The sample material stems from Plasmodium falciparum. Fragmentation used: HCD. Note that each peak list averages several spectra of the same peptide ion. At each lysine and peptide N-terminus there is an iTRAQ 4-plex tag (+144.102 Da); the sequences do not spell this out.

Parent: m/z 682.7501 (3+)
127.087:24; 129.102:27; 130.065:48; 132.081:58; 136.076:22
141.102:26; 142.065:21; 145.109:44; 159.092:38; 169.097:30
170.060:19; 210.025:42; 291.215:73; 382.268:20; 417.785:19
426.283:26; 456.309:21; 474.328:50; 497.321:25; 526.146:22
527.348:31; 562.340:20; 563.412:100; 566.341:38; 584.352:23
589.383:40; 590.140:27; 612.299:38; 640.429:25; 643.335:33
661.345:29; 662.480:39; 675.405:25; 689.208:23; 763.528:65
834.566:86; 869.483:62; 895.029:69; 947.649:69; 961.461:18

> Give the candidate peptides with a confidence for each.
#1 LPAASLGDMVLATVKK (confidence 99%)

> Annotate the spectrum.
* 141.102 = internal PA-28
* 145.109 = intact tag
* 169.097 = internal PA
* 291.215 = y1
* 382.268 = y4^2
* 417.785 = y5^2
* 426.283 = b3
* 474.328 = y6^2
* 497.321 = b4
* 563.412 = y2
* 566.341 = b5-18
* 584.352 = b5
* 589.383 = y8^2
* 662.480 = y3
* 675.405 = y10^2
* 763.528 = y4
* 834.566 = y5
* 869.483 = b8
* 895.029 = y15^2
* 947.649 = y6

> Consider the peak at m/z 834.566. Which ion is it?
The ion at m/z 834.566 is y5, corresponding to the last 5 residues (ATVKK), charge 1+.